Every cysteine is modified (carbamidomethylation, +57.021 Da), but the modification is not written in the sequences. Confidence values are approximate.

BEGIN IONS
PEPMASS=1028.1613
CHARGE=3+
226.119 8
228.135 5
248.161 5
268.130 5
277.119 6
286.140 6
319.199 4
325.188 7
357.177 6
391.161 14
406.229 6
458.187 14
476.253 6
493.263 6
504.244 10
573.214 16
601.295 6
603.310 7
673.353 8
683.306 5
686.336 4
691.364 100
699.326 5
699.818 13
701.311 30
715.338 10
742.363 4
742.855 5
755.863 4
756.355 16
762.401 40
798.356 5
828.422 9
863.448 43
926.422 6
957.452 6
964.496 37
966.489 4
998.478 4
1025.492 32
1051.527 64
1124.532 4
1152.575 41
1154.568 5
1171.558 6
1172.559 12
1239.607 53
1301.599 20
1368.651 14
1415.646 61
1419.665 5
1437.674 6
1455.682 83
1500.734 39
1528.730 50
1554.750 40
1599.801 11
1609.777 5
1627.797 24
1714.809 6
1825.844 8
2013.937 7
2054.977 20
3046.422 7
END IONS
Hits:
1. [+27.9949]-KEGDDKPQVFENIVSESTSTTAPTSSATK | fair, 75%
2. K[+27.9949]EGDDKPQVFENIVSESTSTTAPTSSATK | speculative, 15%
The peaks do not settle the modification site.
Species: Sordaria macrospora
Neutral mass: 3081.462 Da
Marked peaks (best match):
int. PQ 226.12
int. QV 228.14
y2 248.16
b2-H2O 268.13
int. FE 277.12
b2 286.14
y3 319.20
int. PQV 325.19
int. ENI 357.18
int. FEN 391.16
y4 406.23
b4 458.19
y5 493.26
b9-H2O++ 504.24
b5 573.21
int. PQVFE 601.30
y7-H2O 673.35
b6-H2O 683.31
y7 691.36
b12-H2O++ 699.33
b12-NH3++ 699.82
b6 701.31
int. PQVFEN 715.34
b13-H2O++ 755.86
b13-NH3++ 756.36
y8 762.40
b7 798.36
y9 863.45
b8 926.42
y10 964.50
b9 1025.49
y11 1051.53
y12 1152.58
b10 1172.56
y13 1239.61
b11 1301.60
y14 1368.65
b12 1415.65
y15-H2O 1437.67
y15 1455.68
a13 1500.73
b13 1528.73
y16 1554.75
a14 1599.80
b14-H2O 1609.78
b14 1627.80
b18-H2O 2013.94

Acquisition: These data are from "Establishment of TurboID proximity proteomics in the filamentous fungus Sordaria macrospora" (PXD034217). The sample was taken from Sordaria macrospora. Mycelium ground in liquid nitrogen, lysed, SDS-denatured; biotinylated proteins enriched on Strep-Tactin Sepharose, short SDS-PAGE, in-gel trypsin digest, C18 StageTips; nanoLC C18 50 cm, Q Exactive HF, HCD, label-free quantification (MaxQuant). Experimental condition: material: mycelium; medium: Sordaria Westergaard's medium with 50 nM biotin and 40 mg/L arginine; time: 4 days growth; treatment: biotin boost 10 µM, 30 min; extract: biotin affinity purification (Strep-Tactin). Proteolysis was carried out with trypsin. Data were collected on Q Exactive HF. Multiply charged fragments may be listed at their singly charged m/z, since the data were charge-deconvoluted.